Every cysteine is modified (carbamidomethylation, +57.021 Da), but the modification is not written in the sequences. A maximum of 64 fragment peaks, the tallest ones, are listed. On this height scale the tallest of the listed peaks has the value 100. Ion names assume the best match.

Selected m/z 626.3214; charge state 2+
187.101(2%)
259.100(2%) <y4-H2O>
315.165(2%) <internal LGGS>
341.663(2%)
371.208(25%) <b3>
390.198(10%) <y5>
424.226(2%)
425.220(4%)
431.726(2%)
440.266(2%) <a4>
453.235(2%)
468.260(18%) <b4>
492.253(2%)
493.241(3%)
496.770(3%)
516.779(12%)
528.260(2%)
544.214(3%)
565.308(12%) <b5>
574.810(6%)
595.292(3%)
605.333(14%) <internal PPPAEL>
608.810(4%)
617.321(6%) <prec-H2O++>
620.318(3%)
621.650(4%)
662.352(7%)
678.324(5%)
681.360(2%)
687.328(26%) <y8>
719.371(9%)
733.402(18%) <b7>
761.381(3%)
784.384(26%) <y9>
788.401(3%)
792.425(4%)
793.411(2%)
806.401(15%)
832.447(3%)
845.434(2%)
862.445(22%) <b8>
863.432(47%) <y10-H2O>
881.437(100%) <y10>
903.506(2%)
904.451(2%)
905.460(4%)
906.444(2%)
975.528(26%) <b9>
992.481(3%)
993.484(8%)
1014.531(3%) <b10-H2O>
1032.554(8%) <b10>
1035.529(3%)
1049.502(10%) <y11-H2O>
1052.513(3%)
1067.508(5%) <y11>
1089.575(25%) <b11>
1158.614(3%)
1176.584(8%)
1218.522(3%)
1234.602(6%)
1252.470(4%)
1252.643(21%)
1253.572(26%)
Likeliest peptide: IAWPPPAELGGSG, very strong
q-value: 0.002 | Organism: Mus musculus | Neutral mass: 1250.628 Da | Stretches of unproven order: I1-A2, P6-A7, S12-G13

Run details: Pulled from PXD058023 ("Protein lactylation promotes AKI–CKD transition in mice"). Material from Mus musculus was analysed. Sample details: material: kidney. The protease here was trypsin. Mass spectrometer used: timsTOF Pro. These are deconvoluted peaks, so an ion of higher charge, the precursor included, can appear at its 1+ m/z.